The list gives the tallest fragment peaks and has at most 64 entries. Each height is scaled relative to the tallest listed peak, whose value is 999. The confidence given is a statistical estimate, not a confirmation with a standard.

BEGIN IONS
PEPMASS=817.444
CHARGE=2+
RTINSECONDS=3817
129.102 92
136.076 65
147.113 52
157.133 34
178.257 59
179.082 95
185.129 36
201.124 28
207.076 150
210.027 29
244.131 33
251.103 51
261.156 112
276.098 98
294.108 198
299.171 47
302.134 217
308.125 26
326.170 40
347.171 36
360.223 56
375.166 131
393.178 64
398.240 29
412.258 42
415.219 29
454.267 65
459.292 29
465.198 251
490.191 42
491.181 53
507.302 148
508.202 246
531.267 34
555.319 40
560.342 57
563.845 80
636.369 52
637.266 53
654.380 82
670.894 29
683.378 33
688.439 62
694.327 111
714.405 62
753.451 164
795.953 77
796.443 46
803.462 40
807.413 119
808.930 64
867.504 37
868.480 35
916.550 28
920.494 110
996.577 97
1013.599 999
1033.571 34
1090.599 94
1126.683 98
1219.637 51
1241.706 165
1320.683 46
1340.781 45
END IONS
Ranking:
1. (+43.01)-YSVDIPLDKTVVNK (favoured, 80%)
Assignments:
129.10,y(1)-H2O
136.08,imm Y
147.11,y(1)
179.08,a(1)
201.12,int(TV)
207.08,b(1)
244.13,y(2)-NH3
261.16,y(2)
276.10,b(2)-H2O
294.11,b(2)
302.13,int(SVD)
326.17,int(DIP)
360.22,y(3)
375.17,b(3)-H2O
393.18,b(3)
415.22,int(SVDI)
454.27,int(PLDK)
459.29,y(4)
490.19,b(4)-H2O
507.30,y(9)^2+
508.20,b(4)
560.34,y(5)
563.85,y(10)^2+
654.38,int(PLDKTV)
670.89,y(12)^2+
688.44,y(6)
714.41,y(13)^2+
803.46,y(7)
808.93,p-NH3^2+
916.55,y(8)
996.58,y(9)-NH3
1013.60,y(9)
1126.68,y(10)
1241.71,y(11)
1340.78,y(12)

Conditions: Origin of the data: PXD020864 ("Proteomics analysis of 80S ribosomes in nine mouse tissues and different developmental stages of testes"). Sample from Mus musculus. Sample details: material: kidney; time: adult; extract: 80S ribosome (monosome) proteins. The protease here was trypsin. Recorded with HCD fragmentation (instrument: Orbitrap Fusion Lumos).